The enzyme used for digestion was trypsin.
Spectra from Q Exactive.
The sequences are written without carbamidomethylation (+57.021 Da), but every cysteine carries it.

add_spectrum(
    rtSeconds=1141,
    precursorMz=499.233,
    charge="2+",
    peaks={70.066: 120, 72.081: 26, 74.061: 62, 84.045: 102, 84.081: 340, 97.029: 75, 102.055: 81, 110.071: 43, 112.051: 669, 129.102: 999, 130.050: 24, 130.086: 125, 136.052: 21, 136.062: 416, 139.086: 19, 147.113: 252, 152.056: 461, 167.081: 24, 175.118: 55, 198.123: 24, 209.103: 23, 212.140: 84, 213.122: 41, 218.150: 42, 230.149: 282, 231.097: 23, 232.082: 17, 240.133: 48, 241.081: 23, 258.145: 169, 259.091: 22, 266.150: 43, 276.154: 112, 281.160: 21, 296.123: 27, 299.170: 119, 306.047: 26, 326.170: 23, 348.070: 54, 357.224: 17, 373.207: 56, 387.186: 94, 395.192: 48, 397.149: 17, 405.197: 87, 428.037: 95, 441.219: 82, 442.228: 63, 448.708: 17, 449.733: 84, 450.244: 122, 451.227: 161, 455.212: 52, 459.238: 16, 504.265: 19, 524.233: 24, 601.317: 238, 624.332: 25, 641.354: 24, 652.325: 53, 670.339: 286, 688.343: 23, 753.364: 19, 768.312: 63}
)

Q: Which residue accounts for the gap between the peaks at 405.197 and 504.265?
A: The match is valine (V): gap 99.068, residue mass 99.068.

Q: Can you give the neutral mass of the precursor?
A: Computed: 996.451 Da. Method: (m/z − 1.00728) × 2.

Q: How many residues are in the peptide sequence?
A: Peptide length = 8 residues.

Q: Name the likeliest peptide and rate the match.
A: TKS(ph)PVEEK, confident

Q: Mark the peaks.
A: y(1) (147.113), y(2) (276.154), y(3) (405.197), y(4) (504.265), y(5) (601.317), y(6) (768.312), y(7)++ (448.708), b(2) (230.149), b(3) (397.149), y(1)-H2O (129.102), y(1)-NH3 (130.086), y(2)-H2O (258.145), y(3)-H2O (387.186), y(6)-H3PO4 (670.339), b(2)-H2O (212.140), b(2)-NH3 (213.122), b(3)-H3PO4 (299.170), b(6)-H3PO4 (624.332), a(1) (74.061), precursor-H3PO4++ (450.244), internal-PVE (326.170), internal-PVEE (455.212), P immonium (70.066), V immonium (72.081), E-H2O immonium (84.045), K-NH3 immonium (84.081), E immonium (102.055)

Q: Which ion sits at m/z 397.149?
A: Ion b(3) is the peak at m/z 397.149: the first 3 residues (TKS), charge 1+.

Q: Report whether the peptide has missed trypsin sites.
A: 1 left uncut: after K2.

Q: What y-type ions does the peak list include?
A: y1, y2, y3, y4, y5, y6 and y7.